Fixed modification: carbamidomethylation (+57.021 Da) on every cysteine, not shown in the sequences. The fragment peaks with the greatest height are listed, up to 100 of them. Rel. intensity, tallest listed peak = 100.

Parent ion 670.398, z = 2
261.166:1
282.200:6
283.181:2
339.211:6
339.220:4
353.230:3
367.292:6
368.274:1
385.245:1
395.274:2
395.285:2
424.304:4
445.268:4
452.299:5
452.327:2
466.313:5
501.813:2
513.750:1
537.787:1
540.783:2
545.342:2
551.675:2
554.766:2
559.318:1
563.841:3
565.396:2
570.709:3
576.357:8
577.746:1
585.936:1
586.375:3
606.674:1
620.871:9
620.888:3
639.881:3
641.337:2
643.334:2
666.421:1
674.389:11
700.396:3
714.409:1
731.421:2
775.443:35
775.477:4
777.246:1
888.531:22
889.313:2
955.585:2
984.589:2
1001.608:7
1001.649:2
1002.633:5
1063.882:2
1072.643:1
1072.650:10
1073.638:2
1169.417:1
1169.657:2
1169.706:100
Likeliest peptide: VAPALITELEKR (secure, 99%)
Modifications: none; Intensity explained: 64%; Bonds covered: 8 of 11; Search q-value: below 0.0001; Residues whose order the peaks leave open: L9-R12
Annotation:
- y4, 545.342
- y5, 674.389
- y6, 775.443
- y7, 888.531
- y8, 1001.608
- y9, 1072.643
- y10, 1169.706
- y11 2+, 620.871
- b4, 339.211
- b5, 452.299
- b7, 666.421
- y8-NH3, 984.589
- y10-H2O 2+, 576.357

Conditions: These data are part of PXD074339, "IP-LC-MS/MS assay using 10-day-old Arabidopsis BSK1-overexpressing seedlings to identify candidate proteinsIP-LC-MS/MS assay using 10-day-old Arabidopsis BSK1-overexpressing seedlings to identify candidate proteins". Organism: Arabidopsis thaliana. Experimental condition: material: seedlings; time: 10 days; extract: anti-GFP immunoprecipitation. Protein cleavage by trypsin. Mass spectrometer timsTOF Pro, fragmentation CID.